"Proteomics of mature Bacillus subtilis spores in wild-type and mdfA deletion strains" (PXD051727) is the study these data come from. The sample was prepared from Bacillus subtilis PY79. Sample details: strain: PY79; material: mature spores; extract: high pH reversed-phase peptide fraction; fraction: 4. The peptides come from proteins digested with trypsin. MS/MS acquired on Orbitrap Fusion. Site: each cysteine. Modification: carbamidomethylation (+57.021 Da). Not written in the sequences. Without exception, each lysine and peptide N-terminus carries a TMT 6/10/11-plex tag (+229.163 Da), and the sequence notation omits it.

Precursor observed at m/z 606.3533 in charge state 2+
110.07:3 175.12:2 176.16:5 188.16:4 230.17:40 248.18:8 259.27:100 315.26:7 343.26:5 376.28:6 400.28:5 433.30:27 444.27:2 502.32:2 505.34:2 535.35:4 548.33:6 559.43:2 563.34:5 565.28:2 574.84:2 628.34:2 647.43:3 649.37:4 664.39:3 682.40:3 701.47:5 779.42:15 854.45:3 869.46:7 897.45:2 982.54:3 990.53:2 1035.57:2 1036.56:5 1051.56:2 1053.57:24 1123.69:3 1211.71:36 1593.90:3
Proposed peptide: VDASAYK
Match confidence: 0.50
Other contenders: -
Annotation:
376.28 → y1
444.27 → b2
1211.71 → prec
230.17 → whole tag